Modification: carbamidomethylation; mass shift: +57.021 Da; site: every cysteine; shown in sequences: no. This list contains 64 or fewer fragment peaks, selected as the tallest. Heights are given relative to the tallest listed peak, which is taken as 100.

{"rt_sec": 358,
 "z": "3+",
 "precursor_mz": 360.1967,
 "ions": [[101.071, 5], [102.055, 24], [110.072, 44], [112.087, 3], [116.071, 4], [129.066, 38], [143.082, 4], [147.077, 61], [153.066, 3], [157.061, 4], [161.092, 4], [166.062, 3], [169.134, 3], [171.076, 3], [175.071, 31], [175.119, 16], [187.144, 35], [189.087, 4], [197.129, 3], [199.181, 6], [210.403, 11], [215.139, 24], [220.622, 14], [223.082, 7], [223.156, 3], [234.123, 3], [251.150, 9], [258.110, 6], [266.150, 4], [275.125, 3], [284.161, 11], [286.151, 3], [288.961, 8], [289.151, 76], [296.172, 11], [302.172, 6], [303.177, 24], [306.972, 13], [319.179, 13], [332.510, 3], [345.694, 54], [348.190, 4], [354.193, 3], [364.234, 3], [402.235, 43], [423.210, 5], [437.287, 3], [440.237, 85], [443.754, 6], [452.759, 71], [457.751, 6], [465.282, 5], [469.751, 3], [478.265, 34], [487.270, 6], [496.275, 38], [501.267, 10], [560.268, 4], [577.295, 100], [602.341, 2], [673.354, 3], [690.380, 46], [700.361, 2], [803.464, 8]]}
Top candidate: SSTLIHHQR
Match probability: 0.99
Also possible: none found
Modified residues: none | Monoisotopic mass: 1077.5679 Da | Precursor mass error: +0.3 ppm | Source protein: Zinc finger protein 3 (ZNF3, P17036) | Position in protein: 324-332 | Observed mass: 1077.568 Da
Fragment matches: y4 = 577.295 | y3 = 440.237 | y4^2 = 289.151 | y7^2 = 452.759 | a2 = 147.077 | y5^2 = 345.694 | y5 = 690.380 | imm. H = 110.072 | y6^2 = 402.235 | y8^2 = 496.275 | internal-TL-CO = 187.144 | b2 = 175.071 | internal-TL = 215.139 | y2 = 303.177 | y1 = 175.119 | y3^2 = 220.622 | internal-STL-H2O = 284.161 | internal-IH = 251.150 | y6 = 803.464 | y7-H2O^2 = 443.754 | y8-H2O^2 = 487.270 | internal-STL = 302.172 | b3-H2O = 258.110 | y3-NH3 = 423.210 | imm. Q = 101.071 | internal-TLIH = 465.282 | b2-H2O = 157.061 | internal-ST-CO = 161.092 | internal-ST = 189.087 | y4-NH3 = 560.268 | internal-ST-H2O = 171.076 | internal-IH-CO = 223.156 | internal-HH = 275.125 | y5-NH3 = 673.354 | y2-NH3 = 286.151 | imm. R-NH3 = 112.087 | internal-LIH = 364.234 | internal-TL-H2O = 197.129 | parent-H2O^3 = 354.193

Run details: Species: Homo sapiens. The sample: strain: U2OS; material: cells; method: Q Exactive HF; fraction: F5. Proteolysis: trypsin. Fragmentation technique: HCD.